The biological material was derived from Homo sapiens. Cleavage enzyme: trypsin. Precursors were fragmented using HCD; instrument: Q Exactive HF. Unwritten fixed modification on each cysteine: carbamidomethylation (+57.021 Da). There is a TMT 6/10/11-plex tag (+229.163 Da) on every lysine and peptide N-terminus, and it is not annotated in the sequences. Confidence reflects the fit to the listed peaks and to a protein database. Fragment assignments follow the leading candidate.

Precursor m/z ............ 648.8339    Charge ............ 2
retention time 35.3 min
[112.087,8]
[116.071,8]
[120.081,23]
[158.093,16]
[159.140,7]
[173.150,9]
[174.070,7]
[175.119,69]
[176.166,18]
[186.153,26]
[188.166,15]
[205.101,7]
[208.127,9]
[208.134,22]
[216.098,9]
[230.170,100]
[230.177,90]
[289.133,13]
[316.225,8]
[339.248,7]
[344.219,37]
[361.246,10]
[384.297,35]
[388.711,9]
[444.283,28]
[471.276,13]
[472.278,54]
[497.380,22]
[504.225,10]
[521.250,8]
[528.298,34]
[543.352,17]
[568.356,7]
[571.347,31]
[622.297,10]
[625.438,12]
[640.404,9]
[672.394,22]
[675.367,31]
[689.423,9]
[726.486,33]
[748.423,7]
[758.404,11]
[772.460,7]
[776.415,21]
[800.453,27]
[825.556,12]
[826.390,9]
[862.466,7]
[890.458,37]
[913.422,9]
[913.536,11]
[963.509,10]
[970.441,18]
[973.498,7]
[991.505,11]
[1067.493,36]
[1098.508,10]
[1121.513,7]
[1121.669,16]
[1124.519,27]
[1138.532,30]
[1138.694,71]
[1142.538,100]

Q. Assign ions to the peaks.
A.
y1 175.119
y4 521.250
y5 622.297
y7 826.390
y8 913.422
y9 970.441
b3 471.276
b4 528.298
b5 675.367
b6 776.415
b7 890.458
b8 991.505
y1-NH3 158.093
y2-NH3 289.133
y4-NH3 504.225
b6-H2O 758.404
b8-H2O 973.498
a6 748.423
a7 862.466
a8 963.509
imm(R-NH3) 112.087
imm(F) 120.081
whole tag 230.170

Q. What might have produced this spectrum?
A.
  PGSGFTNTMR, 0.99